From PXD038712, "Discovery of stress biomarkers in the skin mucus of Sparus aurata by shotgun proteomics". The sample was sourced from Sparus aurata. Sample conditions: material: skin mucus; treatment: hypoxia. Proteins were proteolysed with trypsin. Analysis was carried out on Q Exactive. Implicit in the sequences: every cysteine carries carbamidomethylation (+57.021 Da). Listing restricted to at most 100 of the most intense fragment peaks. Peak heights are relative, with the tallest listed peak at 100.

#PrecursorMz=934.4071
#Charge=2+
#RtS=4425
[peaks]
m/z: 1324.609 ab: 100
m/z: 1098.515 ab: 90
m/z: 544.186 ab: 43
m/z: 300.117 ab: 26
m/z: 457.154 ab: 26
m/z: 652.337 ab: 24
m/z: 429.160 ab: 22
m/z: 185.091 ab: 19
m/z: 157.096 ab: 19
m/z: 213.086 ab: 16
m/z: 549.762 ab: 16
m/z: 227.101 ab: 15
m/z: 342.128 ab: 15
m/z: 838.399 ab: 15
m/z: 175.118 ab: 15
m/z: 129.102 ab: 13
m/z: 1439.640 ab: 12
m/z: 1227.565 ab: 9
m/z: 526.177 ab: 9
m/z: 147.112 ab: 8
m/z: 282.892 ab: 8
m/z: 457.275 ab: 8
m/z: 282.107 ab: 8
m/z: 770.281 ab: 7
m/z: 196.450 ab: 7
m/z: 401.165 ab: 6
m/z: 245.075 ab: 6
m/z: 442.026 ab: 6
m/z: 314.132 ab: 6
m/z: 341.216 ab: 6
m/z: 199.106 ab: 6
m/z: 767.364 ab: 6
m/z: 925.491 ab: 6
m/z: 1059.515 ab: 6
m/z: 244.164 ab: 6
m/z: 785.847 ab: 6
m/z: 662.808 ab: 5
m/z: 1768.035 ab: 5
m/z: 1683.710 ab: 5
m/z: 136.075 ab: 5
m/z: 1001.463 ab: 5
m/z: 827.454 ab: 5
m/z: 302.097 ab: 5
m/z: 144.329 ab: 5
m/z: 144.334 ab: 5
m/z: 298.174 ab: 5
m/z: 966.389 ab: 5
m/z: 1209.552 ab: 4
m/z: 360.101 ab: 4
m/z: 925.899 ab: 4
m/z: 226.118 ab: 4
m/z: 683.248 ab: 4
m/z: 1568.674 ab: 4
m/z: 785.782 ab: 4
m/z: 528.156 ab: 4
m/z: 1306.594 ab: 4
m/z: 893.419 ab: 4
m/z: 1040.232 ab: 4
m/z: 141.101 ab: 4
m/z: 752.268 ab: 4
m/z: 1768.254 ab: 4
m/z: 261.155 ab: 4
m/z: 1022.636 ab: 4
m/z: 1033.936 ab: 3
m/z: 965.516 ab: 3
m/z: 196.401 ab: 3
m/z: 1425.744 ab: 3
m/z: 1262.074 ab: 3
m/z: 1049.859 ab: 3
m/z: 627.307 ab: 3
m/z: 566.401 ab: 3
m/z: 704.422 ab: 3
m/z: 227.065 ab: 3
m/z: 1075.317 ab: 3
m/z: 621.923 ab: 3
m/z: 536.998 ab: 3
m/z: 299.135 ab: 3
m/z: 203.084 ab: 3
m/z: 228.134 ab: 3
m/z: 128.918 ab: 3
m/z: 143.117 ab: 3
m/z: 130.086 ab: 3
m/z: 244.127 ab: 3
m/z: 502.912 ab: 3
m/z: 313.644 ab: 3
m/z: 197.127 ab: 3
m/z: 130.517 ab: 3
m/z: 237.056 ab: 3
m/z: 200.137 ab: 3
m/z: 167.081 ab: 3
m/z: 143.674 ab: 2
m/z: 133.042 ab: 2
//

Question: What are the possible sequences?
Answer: {"SPDEDPEPYADNYSLR": "99%"}

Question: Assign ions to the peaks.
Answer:
- y1, 175.12
- y5, 652.34
- y6, 767.36
- y7, 838.40
- y8, 1001.46
- y9, 1098.52
- y9²⁺, 549.76
- y10, 1227.57
- y11, 1324.61
- y11²⁺, 662.81
- y12, 1439.64
- y13, 1568.67
- y14, 1683.71
- b2, 185.09
- b3, 300.12
- b4, 429.16
- b5, 544.19
- b7, 770.28
- y10-H2O, 1209.55
- y11-H2O, 1306.59
- b2-H2O, 167.08
- b3-H2O, 282.11
- b5-H2O, 526.18
- b7-H2O, 752.27
- a2, 157.10
- a4, 401.17
- PE-CO internal, 199.11
- PD internal, 213.09
- DE-H2O internal, 227.07
- PE internal, 227.10
- DE internal, 245.08
- PDE internal, 342.13
- DED internal, 360.10
- PDED internal, 457.15
- PDEDPE internal, 683.25
- imm(Y), 136.08

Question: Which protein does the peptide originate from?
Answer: Tight junction protein 3 (tjp3, A0A671U5G7), residues 1166 to 1181.

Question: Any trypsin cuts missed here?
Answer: None were missed.

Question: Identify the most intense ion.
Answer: The ion y11 accounts for m/z 1324.609: the last 11 residues (PEPYADNYSLR), charge 1+.